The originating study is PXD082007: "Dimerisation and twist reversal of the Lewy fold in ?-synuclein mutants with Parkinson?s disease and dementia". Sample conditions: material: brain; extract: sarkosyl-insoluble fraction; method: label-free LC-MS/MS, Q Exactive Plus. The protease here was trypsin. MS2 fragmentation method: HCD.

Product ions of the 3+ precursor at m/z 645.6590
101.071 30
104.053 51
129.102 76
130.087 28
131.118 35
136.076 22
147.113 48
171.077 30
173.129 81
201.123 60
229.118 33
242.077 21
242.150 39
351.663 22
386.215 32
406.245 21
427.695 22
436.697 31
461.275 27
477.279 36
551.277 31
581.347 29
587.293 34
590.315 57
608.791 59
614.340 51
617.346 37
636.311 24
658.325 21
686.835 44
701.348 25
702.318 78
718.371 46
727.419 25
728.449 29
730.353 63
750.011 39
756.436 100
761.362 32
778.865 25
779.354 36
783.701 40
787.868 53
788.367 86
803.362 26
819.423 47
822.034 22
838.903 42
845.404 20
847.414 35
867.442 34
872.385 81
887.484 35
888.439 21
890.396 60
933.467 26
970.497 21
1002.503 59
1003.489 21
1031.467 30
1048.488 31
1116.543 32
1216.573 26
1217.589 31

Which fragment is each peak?
y1 (147.113), y4 (461.275), y5 (590.315), y6 (718.371), y7 (819.423), y8 (933.467), y9 (1048.488), y15^2+ (847.414), b2 (242.150), b7 (756.436), b8 (887.484), b9 (1002.503), b10 (1116.543), b11 (1217.589), y1-H2O (129.102), y1-NH3 (130.087), y6-NH3 (701.348), y9-NH3 (1031.467), y14-NH3^2+ (788.367), y15-NH3^2+ (838.903), b5-NH3 (581.347), int. QTR (386.215), immonium Q (101.071), immonium M (104.053)

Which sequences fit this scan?
LQTRVSAMDNTQENSLK
Confidence in the match: 99%

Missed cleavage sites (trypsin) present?
1 in total, after R4.